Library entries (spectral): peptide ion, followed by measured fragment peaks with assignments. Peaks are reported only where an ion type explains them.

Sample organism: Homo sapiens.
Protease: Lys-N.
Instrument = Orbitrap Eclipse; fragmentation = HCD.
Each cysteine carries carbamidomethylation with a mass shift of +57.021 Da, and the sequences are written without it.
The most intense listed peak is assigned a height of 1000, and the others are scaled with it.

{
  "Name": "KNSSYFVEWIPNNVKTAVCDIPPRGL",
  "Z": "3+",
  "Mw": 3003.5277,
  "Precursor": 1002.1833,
  "ions": [[159.092,333,"immonium W"],[212.103,125,"PN internal"],[326.147,263,"PNN internal"],[425.211,247,"PNNV internal"],[522.302,150,"y5-NH3"],[539.329,1000,"y5"],[562.262,117,"b5-H2O"],[580.271,108,"b5"],[652.412,815,"y6"],[663.860,108,"y12++"],[664.364,131,"y12++ M+1"],[727.347,159,"b6"],[767.437,148,"y7"],[809.382,84,"b7-NH3"],[826.412,222,"b7"],[867.459,109,"y16-NH3++"],[867.958,146,"y16-NH3++ M+1"],[875.964,706,"y16++"],[876.465,874,"y16++ M+1"],[927.469,409,"y8"],[932.507,141,"y17++"],[955.449,336,"b8"],[1026.539,365,"y9"],[1090.067,101,"y19++"],[1090.570,149,"y19++ M+1"],[1097.566,357,"y10"],[1141.535,282,"b9"],[1177.071,80,"b20++"],[1198.616,620,"y11"],[1226.620,113,"a10"],[1236.608,116,"b10-H2O"],[1237.596,113,"b10-NH3"],[1254.612,685,"b10"],[1326.717,439,"y12"],[1425.785,109,"y13"]]
}
Est. probability: 0.99

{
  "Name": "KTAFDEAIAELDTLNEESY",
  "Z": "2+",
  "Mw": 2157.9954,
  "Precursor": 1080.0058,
  "ions": [[120.081,109,"immonium F"],[136.075,191,"immonium Y"],[182.081,341,"y1"],[201.087,91,"EA internal"],[217.081,140,"DT internal"],[226.083,112,"NE-H2O internal"],[228.134,102,"LN internal"],[244.092,479,"NE internal"],[259.092,133,"EE internal"],[269.113,375,"y2"],[312.156,135,"LDT-H2O internal"],[329.180,108,"TLN internal"],[330.168,83,"LDT internal"],[357.176,110,"LNE internal"],[373.134,367,"NEE internal"],[380.147,115,"y3-H2O"],[398.158,85,"y3"],[429.199,124,"DEAI internal"],[448.256,84,"b4"],[458.225,86,"TLNE internal"],[460.166,185,"NEES internal"],[463.179,94,"AFDE internal"],[538.765,84,"b10++"],[563.281,213,"b5"],[623.228,86,"y5-H2O"],[674.307,103,"b6-H2O"],[692.324,209,"b6"],[694.338,153,"b13-H2O++"],[703.342,211,"b13++"],[703.847,219,"b13++ M+1"],[735.365,105,"a7"],[745.349,109,"b7-H2O"],[763.360,516,"b7"],[848.448,190,"a8"],[858.433,171,"b8-H2O"],[876.444,1000,"b8"],[881.426,206,"b16++"],[947.482,474,"b9"],[1076.526,701,"b10"],[1189.607,485,"b11"],[1304.635,322,"b12"],[1387.669,181,"b13-H2O"],[1405.676,290,"b13"],[1500.750,142,"b14-H2O"],[1501.760,180,"b14-H2O M+1"],[1518.766,269,"b14"],[1519.771,295,"b14 M+1"],[1632.814,110,"b15"]]
}
Est. probability: 0.99

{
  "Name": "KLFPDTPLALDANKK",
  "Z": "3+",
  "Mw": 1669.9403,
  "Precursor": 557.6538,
  "ions": [[120.080,667,"immonium F"],[129.102,1000,"y1-H2O"],[314.134,163,"PDT internal"],[389.252,166,"b3"],[460.286,254,"y4"],[485.290,124,"y9++"],[575.315,510,"y5"],[601.332,177,"b5"],[684.371,331,"b6-H2O"],[688.397,499,"y6"],[702.384,876,"b6"],[706.370,207,"y13-H2O++"],[759.437,742,"y7"],[872.522,228,"y8"],[912.515,341,"b8"],[969.573,249,"y9"],[983.561,177,"b9"]]
}
Est. probability: 0.99

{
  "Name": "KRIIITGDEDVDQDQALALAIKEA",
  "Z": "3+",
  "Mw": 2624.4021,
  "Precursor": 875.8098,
  "ions": [[347.192,1000,"y3"],[449.281,331,"b8++"],[460.276,378,"y4"],[531.319,276,"y5"],[571.311,937,"b10++"],[620.844,235,"b11++"],[624.452,335,"b5"],[644.394,320,"y6"],[678.367,500,"b12++"],[715.434,484,"y7"],[742.400,292,"b13++"],[799.903,443,"b14++"],[828.523,413,"y8"],[863.934,485,"b15++"],[899.456,696,"b16++"],[955.992,420,"b17++"],[991.517,770,"b18++"],[1048.056,279,"b19++"],[1083.578,577,"b20++"],[1141.618,677,"b10"],[1142.640,450,"y11"],[1355.714,317,"b12"],[1385.735,344,"y13"]]
}
Est. probability: 0.99